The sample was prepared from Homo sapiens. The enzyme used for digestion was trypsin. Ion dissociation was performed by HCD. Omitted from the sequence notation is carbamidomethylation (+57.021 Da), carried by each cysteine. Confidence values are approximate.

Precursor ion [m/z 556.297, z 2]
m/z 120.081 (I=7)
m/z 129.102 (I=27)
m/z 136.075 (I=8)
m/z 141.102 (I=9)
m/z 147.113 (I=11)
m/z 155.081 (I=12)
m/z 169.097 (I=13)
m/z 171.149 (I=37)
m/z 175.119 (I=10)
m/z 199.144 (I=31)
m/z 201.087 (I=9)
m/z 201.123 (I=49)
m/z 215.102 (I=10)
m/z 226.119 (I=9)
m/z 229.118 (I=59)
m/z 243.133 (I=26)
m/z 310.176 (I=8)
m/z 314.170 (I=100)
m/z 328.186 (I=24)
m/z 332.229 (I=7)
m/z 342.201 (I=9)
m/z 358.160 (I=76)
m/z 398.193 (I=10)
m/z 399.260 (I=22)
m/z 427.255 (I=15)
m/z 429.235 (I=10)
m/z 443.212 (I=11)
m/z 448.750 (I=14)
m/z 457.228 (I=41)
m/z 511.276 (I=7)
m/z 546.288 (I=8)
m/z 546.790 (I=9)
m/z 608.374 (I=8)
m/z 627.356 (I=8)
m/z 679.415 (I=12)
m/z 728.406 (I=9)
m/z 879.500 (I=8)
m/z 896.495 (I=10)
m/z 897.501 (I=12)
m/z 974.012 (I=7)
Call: (+43.01)-TAPATGQLPGR, 0.90
Mods: carbamylation on the N-terminus
Formula: C46H78N16O16
Protein's organism: Homo sapiens
Stretches of unproven order: T1-A2, P3-A4, G6-G10
Fragment ions: 175.119 is y1, 448.750 is y9²⁺, 627.356 is y6, 728.406 is y7, 896.495 is y9